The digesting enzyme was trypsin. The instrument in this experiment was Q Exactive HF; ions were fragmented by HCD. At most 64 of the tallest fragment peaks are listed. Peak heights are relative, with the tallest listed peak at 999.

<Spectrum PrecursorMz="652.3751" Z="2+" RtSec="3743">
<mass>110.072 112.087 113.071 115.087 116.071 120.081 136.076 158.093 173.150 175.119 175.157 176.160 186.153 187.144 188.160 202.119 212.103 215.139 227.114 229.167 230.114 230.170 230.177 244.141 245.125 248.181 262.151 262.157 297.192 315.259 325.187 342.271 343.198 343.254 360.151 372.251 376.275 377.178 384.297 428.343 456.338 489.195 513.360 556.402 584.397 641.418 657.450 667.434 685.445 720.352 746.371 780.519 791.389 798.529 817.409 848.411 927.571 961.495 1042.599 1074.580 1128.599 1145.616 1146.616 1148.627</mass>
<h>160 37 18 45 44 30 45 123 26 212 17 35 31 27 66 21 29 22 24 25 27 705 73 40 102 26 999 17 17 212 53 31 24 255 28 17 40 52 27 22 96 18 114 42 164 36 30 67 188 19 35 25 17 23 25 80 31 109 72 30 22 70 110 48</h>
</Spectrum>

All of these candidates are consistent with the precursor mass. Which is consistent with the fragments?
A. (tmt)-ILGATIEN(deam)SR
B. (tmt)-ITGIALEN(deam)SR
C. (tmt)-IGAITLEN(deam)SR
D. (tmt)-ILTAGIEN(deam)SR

Choice A, (tmt)-ILGATIEN(deam)SR. Series b and y, matched ions: 15 for A, 9 for B, 11 for C and 11 for D.

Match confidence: confident
Annotation:
262.151	y2+
230.170	intact tag
343.254	b1+
315.259	a1+
175.119	y1+
685.445	b5+
584.397	b4+
158.093	y1-NH3+
513.360	b3+
961.495	y9+
245.125	y2-NH3+
456.338	b2+
848.411	y8+
1042.599	b8+
667.434	b5-H2O+
377.178	y3+
556.402	a4+
244.141	y2-H2O+
112.087	immonium R-NH3
927.571	b7+
657.450	a5+
212.103	GAT-H2O internal
360.151	y3-NH3+
230.114	GAT internal
187.144	TI-CO internal
780.519	b6-H2O+
343.198	LGAT internal
798.529	b6+
215.139	TI internal
428.343	a2+
720.352	y6+
489.195	y4-NH3+
791.389	y7+